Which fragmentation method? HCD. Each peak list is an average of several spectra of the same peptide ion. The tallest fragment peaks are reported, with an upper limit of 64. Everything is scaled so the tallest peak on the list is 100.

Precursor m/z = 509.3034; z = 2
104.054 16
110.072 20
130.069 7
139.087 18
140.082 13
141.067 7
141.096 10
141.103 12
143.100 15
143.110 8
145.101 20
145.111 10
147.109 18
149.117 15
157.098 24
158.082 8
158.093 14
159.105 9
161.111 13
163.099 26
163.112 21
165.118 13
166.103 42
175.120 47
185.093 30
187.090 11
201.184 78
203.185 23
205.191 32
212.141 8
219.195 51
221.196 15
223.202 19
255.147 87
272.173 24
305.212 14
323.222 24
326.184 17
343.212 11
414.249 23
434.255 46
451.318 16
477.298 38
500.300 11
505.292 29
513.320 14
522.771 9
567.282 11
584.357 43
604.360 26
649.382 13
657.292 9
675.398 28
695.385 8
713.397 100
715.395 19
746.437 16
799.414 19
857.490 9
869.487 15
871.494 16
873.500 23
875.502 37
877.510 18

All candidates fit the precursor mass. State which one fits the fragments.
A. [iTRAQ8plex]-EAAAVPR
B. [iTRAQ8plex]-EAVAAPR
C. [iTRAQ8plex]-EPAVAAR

Best fit: B
Matched ions (b and y): 7 for A, 11 for B and 3 for C.

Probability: 99%
Fragment matches:
y1-NH3 158.09
y1 175.12
y2-NH3 255.15
y2 272.17
tag ion 305.21
y3-NH3 326.18
y3 343.21
y4 414.25
b1 434.26
a2 477.30
precursor-H2O++ 500.30
b2 505.29
y5 513.32
y6 584.36
b3 604.36
b4 675.40
b5 746.44